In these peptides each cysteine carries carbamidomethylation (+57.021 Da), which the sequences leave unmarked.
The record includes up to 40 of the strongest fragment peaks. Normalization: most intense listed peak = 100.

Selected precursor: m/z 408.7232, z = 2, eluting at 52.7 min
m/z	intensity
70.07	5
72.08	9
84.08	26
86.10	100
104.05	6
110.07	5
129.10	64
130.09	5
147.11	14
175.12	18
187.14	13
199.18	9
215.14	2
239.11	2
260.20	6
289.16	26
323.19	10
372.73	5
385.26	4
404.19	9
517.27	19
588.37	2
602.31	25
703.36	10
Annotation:
- 175.12: y(1)
- 385.26: y(3)
- 602.31: y(5)
- 703.36: y(6)
- 215.14: b(2)
- 187.14: a(2)
- 70.07: imm P
- 86.10: imm L/I
Call: LTGCPLR
ID confidence: highly likely
Modifications: only the fixed ones
Molecular formula: C34H61N11O10S
Matched intensity: 45%
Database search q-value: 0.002
Taxon: Pseudomonas putida
Precursor neutral mass: 815.432 Da

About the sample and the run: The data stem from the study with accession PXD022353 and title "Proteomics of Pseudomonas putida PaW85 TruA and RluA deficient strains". Origin (species): Pseudomonas putida KT2440. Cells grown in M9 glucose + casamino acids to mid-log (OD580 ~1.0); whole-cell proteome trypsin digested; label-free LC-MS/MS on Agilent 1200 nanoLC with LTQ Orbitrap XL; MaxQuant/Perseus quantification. Sample conditions: strain: PaW85 (KT2440 isogenic); material: whole cells; genotype: truA deletion; medium: M9 glucose + casamino acids; time: mid-log phase. The peptides result from digestion with trypsin. The instrument used was LTQ Orbitrap XL.